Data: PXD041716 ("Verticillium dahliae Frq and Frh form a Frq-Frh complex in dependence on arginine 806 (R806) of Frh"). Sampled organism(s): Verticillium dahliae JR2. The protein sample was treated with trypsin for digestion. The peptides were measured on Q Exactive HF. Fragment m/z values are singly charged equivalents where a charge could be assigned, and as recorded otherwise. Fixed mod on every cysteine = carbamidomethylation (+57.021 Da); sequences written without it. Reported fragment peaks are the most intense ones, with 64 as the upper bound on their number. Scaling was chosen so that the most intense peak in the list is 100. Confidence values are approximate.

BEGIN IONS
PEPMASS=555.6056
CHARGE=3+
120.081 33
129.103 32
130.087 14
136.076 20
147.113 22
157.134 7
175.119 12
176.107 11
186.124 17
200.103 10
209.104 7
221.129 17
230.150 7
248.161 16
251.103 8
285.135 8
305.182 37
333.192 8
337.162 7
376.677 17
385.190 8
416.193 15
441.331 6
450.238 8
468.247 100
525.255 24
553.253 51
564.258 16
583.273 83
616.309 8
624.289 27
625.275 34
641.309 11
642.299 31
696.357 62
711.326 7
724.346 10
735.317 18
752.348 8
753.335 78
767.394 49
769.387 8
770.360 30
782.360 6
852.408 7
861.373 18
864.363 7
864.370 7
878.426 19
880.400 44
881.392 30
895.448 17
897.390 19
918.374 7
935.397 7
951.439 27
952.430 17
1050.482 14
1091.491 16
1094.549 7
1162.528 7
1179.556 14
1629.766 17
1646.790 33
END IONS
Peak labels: 147.113 = y1, 248.161 = y2, 305.182 = y3, 468.247 = y4, 583.273 = y5, 696.357 = y6, 767.394 = y7, 895.448 = y8, 1094.549 = y10, 616.309 = y11 2+, 642.299 = b6, 770.360 = b7, 129.103 = y1-H2O, 130.087 = y1-NH3, 230.150 = y2-H2O, 450.238 = y4-H2O, 878.426 = y8-NH3, 416.193 = b4-H2O, 553.253 = b5-H2O, 624.289 = b6-H2O, 625.275 = b6-NH3, 752.348 = b7-H2O, 753.335 = b7-NH3, 376.677 = b7-H2O 2+, 880.400 = b8-H2O, 881.392 = b8-NH3, 951.439 = b9-H2O, 952.430 = b9-NH3, 1179.556 = b11-H2O, 200.103 = int AQ, 209.104 = int HA, 285.135 = int FH, 337.162 = int HAQ, 120.081 = imm F, 136.076 = imm Y
ID: QGTFHAQQAIDYGTK (99%)
Molecular formula: C73H109N21O24 | Backbone bonds with an ion: 11 of 14 | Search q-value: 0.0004 | Protein: Succinate--CoA ligase [ADP-forming] subunit alpha, mitochondrial (BJF96_g9706, A0A2J8DGA1) | Taxon: Verticillium dahliae | Observed mass: 1663.795 Da | Residues the ladder does not order: Q1-F4